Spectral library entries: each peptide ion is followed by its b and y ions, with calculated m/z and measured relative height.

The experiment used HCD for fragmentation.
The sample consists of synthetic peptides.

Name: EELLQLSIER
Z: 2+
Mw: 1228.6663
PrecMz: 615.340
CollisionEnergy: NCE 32
mz: [175.119, 259.092, 304.162, 372.177, 373.214, 417.246, 429.756, 485.261, 504.278, 613.319, 617.362, 745.420, 858.504, 971.588]
int: [17, 60, 21, 29, 2, 16, 3, 4, 64, 3, 83, 100, 62, 36]
ann: ["y1", "b2", "y2", "b3", "y6^2", "y3", "y7^2", "b4", "y4", "b5", "y5", "y6", "y7", "y8"]

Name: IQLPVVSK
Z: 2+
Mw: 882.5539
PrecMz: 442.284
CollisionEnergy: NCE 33
mz: [147.113, 234.145, 242.150, 265.171, 333.213, 355.234, 432.282, 529.334, 642.419, 770.477]
int: [15, 29, 80, 10, 44, 5, 6, 100, 77, 17]
ann: ["y1", "y2", "b2", "y5^2", "y3", "b3", "y4", "y5", "y6", "y7"]

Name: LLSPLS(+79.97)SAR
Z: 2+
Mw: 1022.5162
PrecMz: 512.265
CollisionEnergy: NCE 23
mz: [175.119, 227.175, 246.156, 307.139, 314.207, 355.665, 399.181, 455.723, 500.186, 613.271, 710.323, 797.355, 910.439]
int: [2, 66, 4, 1, 42, 39, 86, 4, 6, 7, 66, 100, 4]
ann: ["y1", "b2", "y2", "y5^2", "b3", "y6^2", "y7^2", "y8^2", "y4", "y5", "y6", "y7", "y8"]

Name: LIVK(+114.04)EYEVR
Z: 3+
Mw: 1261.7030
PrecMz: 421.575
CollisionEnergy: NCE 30
mz: [175.119, 227.175, 274.187, 283.650, 326.244, 403.230, 469.241, 518.775, 566.293, 575.317, 695.336, 937.474, 1036.542]
int: [26, 33, 26, 1, 1, 39, 32, 34, 63, 5, 100, 30, 2]
ann: ["y1", "b2", "y2", "y4^2", "b3", "y3", "y6^2", "y7^2", "y4", "y8^2", "y5", "y6", "y7"]

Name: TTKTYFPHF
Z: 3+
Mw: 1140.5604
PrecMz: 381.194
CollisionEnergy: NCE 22
mz: [166.086, 200.603, 203.103, 274.137, 303.145, 331.198, 400.198, 432.245, 470.240, 488.748, 520.764, 547.266, 595.309, 710.330, 742.377, 811.377, 839.430]
int: [18, 5, 6, 5, 29, 4, 100, 3, 30, 5, 78, 19, 18, 9, 2, 32, 2]
ann: ["y1", "y3^2", "b2", "y4^2", "y2", "b3", "y3", "b4", "y7^2", "b8^2", "y8^2", "y4", "b5", "y5", "b6", "y6", "b7"]

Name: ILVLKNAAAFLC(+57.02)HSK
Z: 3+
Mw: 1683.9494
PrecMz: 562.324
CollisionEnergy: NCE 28
mz: [147.113, 227.175, 234.145, 322.663, 326.244, 371.204, 376.755, 396.197, 412.274, 431.716, 439.328, 447.792, 467.234, 521.326, 531.234, 559.774, 623.822, 644.318, 680.364, 729.898, 752.503, 769.929, 786.440, 791.387, 823.540, 862.424, 894.577, 933.461, 1004.498, 1041.646, 1118.541, 1246.636]
int: [2, 42, 6, 4, 10, 6, 3, 16, 3, 9, 2, 2, 2, 1, 21, 4, 26, 24, 32, 100, 6, 2, 34, 22, 7, 21, 12, 7, 4, 4, 9, 1]
ann: ["y1", "b2", "y2", "y5^2", "b3", "y3", "b7^2", "y6^2", "b8^2", "y7^2", "b4", "b9^2", "y8^2", "b10^2", "y4", "y10^2", "y11^2", "y5", "y12^2", "y13^2", "b7", "b14^2", "y14^2", "y6", "b8", "y7", "b9", "y8", "y9", "b10", "y10", "y11"]

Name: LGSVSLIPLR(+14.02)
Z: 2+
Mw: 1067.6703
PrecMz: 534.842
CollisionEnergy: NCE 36
mz: [171.113, 189.135, 258.145, 399.271, 444.245, 512.355, 625.440, 712.472, 811.540, 898.572, 955.594]
int: [17, 14, 19, 45, 2, 32, 28, 100, 13, 8, 21]
ann: ["b2", "y1", "b3", "y3", "b5", "y4", "y5", "y6", "y7", "y8", "y9"]